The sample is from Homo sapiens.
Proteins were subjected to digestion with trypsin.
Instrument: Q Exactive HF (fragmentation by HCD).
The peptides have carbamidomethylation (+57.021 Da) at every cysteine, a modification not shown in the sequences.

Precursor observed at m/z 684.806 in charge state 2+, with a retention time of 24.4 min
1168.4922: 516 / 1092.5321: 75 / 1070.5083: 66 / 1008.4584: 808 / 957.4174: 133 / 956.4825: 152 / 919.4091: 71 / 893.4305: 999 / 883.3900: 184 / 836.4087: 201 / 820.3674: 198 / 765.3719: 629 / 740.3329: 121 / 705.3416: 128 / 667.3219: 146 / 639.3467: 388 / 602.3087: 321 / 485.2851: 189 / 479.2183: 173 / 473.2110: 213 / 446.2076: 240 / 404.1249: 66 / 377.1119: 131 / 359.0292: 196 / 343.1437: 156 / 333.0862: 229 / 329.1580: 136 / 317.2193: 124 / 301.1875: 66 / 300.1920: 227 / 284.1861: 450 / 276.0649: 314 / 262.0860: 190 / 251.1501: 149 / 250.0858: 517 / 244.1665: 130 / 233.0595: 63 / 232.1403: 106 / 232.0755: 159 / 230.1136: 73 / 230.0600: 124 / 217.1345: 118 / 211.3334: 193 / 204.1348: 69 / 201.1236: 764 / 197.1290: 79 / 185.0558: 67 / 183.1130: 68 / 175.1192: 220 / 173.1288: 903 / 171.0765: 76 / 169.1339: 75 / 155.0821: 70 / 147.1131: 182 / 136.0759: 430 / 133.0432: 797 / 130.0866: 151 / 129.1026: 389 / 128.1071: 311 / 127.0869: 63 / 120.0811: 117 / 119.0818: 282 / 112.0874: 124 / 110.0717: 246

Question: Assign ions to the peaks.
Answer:
* 250.0858 = y2
* 446.2076 = y4
* 602.3087 = y5
* 765.3719 = y6
* 836.4087 = y7
* 893.4305 = y8
* 1008.4584 = y9
* 1168.4922 = y10
* 201.1236 = b2
* 232.0755 = y2-H2O
* 183.1130 = b2-H2O
* 343.1437 = b3-H2O
* 173.1288 = a2
* 169.1339 = internal PV-CO
* 197.1290 = internal PV
* 262.0860 = internal TC
* 276.0649 = internal CD
* 333.0862 = internal CDG
* 377.1119 = internal TCD
* 404.1249 = internal CDGA
* 112.0874 = immonium R-NH3
* 133.0432 = immonium C(cam)
* 136.0759 = immonium Y

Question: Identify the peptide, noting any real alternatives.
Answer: VTCDGAYRPVCA
Chance of being right: 99%
Could also be: -

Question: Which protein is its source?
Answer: Agrin (AGRN, O00468), residues 419 to 430.

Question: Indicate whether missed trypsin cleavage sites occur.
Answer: The peptide contains none.

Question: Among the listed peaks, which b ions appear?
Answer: b2.